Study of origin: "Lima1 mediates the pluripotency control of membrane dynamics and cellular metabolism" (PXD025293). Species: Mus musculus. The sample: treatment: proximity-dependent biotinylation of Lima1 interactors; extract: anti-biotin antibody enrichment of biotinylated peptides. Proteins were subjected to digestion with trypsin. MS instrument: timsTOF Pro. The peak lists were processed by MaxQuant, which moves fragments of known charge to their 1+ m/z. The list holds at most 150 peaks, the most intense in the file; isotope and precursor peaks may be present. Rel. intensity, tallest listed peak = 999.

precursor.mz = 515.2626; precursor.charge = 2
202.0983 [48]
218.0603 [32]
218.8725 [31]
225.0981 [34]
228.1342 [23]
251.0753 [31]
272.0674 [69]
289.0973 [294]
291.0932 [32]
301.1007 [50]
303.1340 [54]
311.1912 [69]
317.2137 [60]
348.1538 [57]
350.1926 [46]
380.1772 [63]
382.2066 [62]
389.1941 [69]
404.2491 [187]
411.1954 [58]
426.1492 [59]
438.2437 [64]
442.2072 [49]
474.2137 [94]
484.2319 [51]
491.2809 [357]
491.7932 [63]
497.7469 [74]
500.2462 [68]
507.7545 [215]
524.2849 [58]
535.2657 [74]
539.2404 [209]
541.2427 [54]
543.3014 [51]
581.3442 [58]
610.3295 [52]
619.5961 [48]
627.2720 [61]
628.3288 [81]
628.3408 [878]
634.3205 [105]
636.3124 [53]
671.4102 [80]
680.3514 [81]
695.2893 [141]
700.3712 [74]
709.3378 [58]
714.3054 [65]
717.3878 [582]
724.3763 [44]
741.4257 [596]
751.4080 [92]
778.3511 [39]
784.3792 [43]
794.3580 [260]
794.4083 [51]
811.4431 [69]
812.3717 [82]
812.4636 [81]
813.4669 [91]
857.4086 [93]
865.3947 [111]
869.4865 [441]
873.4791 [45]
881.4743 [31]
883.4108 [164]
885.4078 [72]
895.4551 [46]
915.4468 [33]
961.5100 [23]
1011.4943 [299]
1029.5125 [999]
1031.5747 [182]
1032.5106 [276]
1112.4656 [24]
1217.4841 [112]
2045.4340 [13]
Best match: C(cam)GAIHSSVAK
Certainty: 0.99
Not ruled out: none
Mods: carbamidomethylation on C1; Formula: C42H72N14O14S; Monoisotopic mass: 1028.5073 Da; Matched intensity: 53%; Cleavages seen: 9 of 9; Measured neutral mass: 1028.511 Da; Residues whose order the peaks leave open: none
Assignments: 218.06 is b2; 225.10 is internal-HS; 289.10 is b3; 317.21 is y3; 348.15 is b7-H2O++; 404.25 is y4; 411.20 is internal-HSSV; 442.21 is b9++; 491.28 is y5; 539.24 is b5; 610.33 is y6-H2O; 628.34 is y6; 695.29 is b7-H2O; 741.43 is y7; 784.38 is a8; 794.36 is b8-H2O; 812.37 is b8; 812.46 is y8; 865.39 is b9-H2O; 869.49 is y9; 883.41 is b9; 1029.51 is prec